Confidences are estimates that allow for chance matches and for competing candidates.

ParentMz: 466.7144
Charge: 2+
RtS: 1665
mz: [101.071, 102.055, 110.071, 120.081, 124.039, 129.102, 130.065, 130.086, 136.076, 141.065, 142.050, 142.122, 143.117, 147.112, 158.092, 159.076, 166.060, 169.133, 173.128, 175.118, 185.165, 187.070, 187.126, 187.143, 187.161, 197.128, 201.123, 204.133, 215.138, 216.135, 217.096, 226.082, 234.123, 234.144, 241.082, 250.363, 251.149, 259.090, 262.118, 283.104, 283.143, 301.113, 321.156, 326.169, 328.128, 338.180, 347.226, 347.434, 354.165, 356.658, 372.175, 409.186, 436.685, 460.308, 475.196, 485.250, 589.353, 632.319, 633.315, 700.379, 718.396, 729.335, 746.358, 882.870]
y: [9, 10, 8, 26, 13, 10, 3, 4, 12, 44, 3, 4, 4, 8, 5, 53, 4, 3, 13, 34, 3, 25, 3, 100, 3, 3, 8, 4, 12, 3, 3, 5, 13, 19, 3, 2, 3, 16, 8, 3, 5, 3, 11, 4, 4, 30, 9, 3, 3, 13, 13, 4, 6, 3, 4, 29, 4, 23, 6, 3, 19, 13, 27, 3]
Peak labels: 102.055 immonium E; 120.081 immonium F; 136.076 immonium Y; 158.092 y1-NH3; 159.076 a2; 175.118 y1; 187.070 b2; 283.104 b3-H2O; 301.113 b3; 321.156 y2-NH3; 338.180 y2; 409.186 int(NFF); 485.250 y3; 632.319 y4; 729.335 y5-NH3; 746.358 y5
Leading candidate: GENFFYR 0.98
Modified residues: none | Elemental formula: C44H57N11O12 | Precursor error: -4.9 ppm | Explained intensity: 41% | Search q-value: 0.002
Apparently also in the isolation window: TLEEIISK, 2+, precursor 466.77. Ions: 147.112 y1; 215.138 b2; 234.144 y2; 347.226 y3; 460.308 y4; 589.353 y5; 718.396 y6

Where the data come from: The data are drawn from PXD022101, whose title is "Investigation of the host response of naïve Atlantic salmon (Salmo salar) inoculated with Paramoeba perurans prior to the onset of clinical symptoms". Species sampled: Salmo salar. Experimental condition: material: blood serum. The sample was digested using trypsin. How were the spectra acquired? On Q Exactive, using HCD.